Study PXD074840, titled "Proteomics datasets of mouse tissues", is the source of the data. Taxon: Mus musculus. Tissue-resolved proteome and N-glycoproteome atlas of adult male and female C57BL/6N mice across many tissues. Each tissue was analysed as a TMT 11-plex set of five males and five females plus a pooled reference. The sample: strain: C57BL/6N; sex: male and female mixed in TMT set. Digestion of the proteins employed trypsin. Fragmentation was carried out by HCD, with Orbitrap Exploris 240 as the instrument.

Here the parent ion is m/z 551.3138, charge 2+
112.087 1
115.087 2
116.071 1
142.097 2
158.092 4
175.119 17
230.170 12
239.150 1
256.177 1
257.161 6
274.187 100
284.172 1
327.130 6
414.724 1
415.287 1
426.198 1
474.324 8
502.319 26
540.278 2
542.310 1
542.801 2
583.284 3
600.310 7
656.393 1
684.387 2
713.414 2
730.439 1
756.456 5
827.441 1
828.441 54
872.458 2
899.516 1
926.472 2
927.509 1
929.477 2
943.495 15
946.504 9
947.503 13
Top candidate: SGK(+229.16)PGGDVR
Probability correct: 0.98
Could also be: -
Formula: C43[13C]4H81N14[15N]O15
Mass error: -1.0 ppm
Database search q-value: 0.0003
Protein: Succinyl-CoA:3-ketoacid coenzyme A transferase 1, mitochondrial (Oxct1, Q9D0K2)
Protein positions: 294-302
Precursor neutral mass: 1100.613 Da
Order not fixed by the main ion series: S1-K3, P4-G5
Fragment annotation:
112.087 1 imm(R-NH3)
115.087 2 ?
116.071 1 ?
142.097 2 ?
158.092 4 y1-NH3
175.119 17 y1
230.170 12 cleaved tag
239.150 1 ?
256.177 1 y2-H2O
257.161 6 y2-NH3
274.187 100 y2
284.172 1 ?
327.130 6 internal-PGGD
414.724 1 b7^2
415.287 1 internal-GK(+229.16)
426.198 1 internal-PGGDV
474.324 8 a3
502.319 26 b3
540.278 2 ?
542.310 1 precursor-H2O^2
542.801 2 precursor-NH3^2
583.284 3 y6-NH3
600.310 7 y6
656.393 1 b5
684.387 2 ?
713.414 2 b6
730.439 1 ?
756.456 5 ?
827.441 1 ?
828.441 54 b7
872.458 2 ?
899.516 1 a8
926.472 2 ?
927.509 1 b8
929.477 2 ?
943.495 15 ?
946.504 9 ?
947.503 13 ?